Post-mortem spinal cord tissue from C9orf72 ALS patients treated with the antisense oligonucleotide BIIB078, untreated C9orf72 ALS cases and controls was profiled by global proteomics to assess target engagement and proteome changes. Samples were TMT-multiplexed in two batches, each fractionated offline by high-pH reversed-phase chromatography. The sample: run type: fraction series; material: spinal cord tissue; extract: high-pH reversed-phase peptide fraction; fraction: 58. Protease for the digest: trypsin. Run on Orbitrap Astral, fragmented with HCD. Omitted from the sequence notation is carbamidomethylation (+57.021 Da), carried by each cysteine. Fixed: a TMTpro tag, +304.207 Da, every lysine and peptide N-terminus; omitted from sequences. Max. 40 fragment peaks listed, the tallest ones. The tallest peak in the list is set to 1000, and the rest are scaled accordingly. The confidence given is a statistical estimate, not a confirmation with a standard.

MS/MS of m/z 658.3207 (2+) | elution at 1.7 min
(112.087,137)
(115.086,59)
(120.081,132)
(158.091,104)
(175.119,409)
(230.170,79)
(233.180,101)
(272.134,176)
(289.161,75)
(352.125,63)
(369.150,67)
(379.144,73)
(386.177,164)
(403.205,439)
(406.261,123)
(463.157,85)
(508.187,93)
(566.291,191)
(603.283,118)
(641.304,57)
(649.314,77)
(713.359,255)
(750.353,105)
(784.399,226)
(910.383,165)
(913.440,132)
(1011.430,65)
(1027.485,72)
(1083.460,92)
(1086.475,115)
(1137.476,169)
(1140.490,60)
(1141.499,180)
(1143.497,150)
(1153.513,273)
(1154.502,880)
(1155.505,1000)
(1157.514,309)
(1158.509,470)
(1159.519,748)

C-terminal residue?
It is arginine (R).

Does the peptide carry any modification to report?
None.

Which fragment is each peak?
175.12 y1+ +R, 289.16 y2+ +N, 403.21 y3+ +N, 603.28 y5+ +AE, 750.35 y6+ +F, 910.38 y7+ +C, 406.26 b1+ +T, 566.29 b2+ +C, 713.36 b3+ +F, 784.40 b4+ +A, 913.44 b5+ +E, 1027.49 b6+ +N, 158.09 y1-NH3+, 272.13 y2-NH3+, 386.18 y3-NH3+, 649.31 precursor-H2O++, 379.14 int(CFA), 508.19 int(CFAE), 112.09 R-NH3 immonium, 120.08 F immonium

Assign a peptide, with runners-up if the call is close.
TCFAENNR
How sure: 0.99
Could also be: none close

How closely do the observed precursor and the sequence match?
-3.2 ppm, based on a calculated m/z of 658.3228.

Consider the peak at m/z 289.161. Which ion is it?
m/z 289.161 represents y2+, namely the last 2 residues (NR), charge 1+.